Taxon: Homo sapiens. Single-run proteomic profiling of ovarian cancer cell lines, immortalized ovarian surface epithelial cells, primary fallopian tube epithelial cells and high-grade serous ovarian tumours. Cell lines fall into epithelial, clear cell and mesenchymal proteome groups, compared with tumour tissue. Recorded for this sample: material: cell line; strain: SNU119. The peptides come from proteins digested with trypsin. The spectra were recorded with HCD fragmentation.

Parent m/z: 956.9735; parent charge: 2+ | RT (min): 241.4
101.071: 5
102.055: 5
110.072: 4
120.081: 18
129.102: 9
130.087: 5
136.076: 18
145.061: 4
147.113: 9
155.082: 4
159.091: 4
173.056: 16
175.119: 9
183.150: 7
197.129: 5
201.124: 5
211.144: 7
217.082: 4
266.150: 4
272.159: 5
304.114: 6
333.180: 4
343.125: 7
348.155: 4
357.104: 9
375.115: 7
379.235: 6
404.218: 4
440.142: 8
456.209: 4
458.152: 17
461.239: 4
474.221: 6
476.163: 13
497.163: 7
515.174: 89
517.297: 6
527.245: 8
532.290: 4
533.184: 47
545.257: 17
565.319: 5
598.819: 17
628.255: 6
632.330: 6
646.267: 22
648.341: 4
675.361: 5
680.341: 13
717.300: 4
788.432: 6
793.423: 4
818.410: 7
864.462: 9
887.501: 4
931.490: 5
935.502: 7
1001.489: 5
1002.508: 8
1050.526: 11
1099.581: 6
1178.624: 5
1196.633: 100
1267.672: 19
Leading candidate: [+43.0058]-ESDTGLAPPALWDLAADK
Certainty: 99%
Elemental formula: C84H129N21O30
Calculated mass: 1911.9214 Da
Precursor error: +5.8 ppm
Explained intensity: 69%
Neutral mass: 1911.932 Da
Fragment ions:
101.071: 5 "n/a"
102.055: 5 "imm E"
110.072: 4 "n/a"
120.081: 18 "n/a"
129.102: 9 "y1-18"
130.087: 5 "y1-17"
136.076: 18 "n/a"
145.061: 4 "a1"
147.113: 9 "y1"
155.082: 4 "n/a"
159.091: 4 "imm W"
173.056: 16 "b1"
175.119: 9 "n/a"
183.150: 7 "n/a"
197.129: 5 "n/a"
201.124: 5 "n/a"
211.144: 7 "n/a"
217.082: 4 "internal DT"
266.150: 4 "internal APP"
272.159: 5 "internal TGL"
304.114: 6 "internal SDT"
333.180: 4 "y3"
343.125: 7 "n/a"
348.155: 4 "n/a"
357.104: 9 "b3-18"
375.115: 7 "b3"
379.235: 6 "internal LAPP"
404.218: 4 "y4"
440.142: 8 "n/a"
456.209: 4 "n/a"
458.152: 17 "b4-18"
461.239: 4 "n/a"
474.221: 6 "n/a"
476.163: 13 "b4"
497.163: 7 "n/a"
515.174: 89 "b5-18"
517.297: 6 "y5"
527.245: 8 "n/a"
532.290: 4 "n/a"
533.184: 47 "b5"
545.257: 17 "n/a"
565.319: 5 "n/a"
598.819: 17 "y11^2+"
628.255: 6 "b6-18"
632.330: 6 "y6"
646.267: 22 "b6"
648.341: 4 "n/a"
675.361: 5 "n/a"
680.341: 13 "internal PPALWD"
717.300: 4 "b7"
788.432: 6 "n/a"
793.423: 4 "n/a"
818.410: 7 "y7"
864.462: 9 "n/a"
887.501: 4 "n/a"
931.490: 5 "y8"
935.502: 7 "n/a"
1001.489: 5 "n/a"
1002.508: 8 "n/a"
1050.526: 11 "n/a"
1099.581: 6 "y10"
1178.624: 5 "y11-18"
1196.633: 100 "y11"
1267.672: 19 "y12"